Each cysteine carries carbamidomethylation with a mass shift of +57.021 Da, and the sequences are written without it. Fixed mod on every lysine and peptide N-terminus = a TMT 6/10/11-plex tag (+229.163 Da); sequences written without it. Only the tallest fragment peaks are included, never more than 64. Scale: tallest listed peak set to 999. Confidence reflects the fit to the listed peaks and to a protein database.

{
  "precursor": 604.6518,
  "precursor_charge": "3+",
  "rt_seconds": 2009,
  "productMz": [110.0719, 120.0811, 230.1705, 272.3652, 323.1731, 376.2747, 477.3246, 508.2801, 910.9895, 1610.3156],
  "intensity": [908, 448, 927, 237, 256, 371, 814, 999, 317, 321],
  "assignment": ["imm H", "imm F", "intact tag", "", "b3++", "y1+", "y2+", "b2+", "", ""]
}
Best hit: FMHTFNNDVTK, probability 0.90
Mods: only the fixed ones; Chemical formula: C76[13C]8H128N18[15N]2O22S; Mass error: -5.9 ppm; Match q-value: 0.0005; Source protein: Protein disulfide-isomerase A4 (pdia4, Q1ECX9); Location: 333-343; Protein's organism: Danio rerio; Precursor neutral mass: 1810.934 Da

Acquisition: The specimen is from Danio rerio. The sample: material: testis; time: 21 days exposure. Digested with trypsin. MS used: Q Exactive.